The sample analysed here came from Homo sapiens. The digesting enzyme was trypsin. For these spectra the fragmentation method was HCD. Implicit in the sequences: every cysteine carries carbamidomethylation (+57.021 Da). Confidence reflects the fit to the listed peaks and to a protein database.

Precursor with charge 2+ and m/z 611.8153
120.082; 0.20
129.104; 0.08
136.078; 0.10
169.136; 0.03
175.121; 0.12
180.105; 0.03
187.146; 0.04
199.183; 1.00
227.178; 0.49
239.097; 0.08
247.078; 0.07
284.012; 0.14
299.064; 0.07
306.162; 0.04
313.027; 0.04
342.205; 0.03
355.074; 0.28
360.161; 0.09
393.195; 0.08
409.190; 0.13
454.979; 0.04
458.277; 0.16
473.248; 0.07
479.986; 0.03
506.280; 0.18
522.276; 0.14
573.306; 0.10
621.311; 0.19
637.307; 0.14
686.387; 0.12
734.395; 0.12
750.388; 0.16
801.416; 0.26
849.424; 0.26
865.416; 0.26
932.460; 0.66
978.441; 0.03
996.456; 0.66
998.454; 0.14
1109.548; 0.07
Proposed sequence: LLMDLDISM(+15.99)R (confidence 85%); else LLM(+15.99)DLDISMR (confidence 10%)
Formula: C51H91N13O17S2 | Cleavages seen: 8 of 9 | Protein: Dual specificity mitogen-activated protein kinase kinase 6 (MAP2K6, P52564) | Position in protein: 96-105 | Organism: Homo sapiens | Measured neutral mass: 1221.616 Da | Order not fixed by the main ion series: S8-M9
What each peak is, assuming the first:
- y1, 175.121
- a2, 199.183
- b2, 227.178
- internal MD, 247.078
- internal LDI, 342.205
- internal LMD, 360.161
- y3, 409.190
- y4-CH4SO, 458.277
- b4, 473.248
- y4, 522.276
- y5-CH4SO, 573.306
- y5, 637.307
- y6-CH4SO, 686.387
- y6, 750.388
- y7-CH4SO, 801.416
- y7, 865.416
- y8-CH4SO, 932.460
- y8-H2O, 978.441
- y8, 996.456
- y9, 1109.548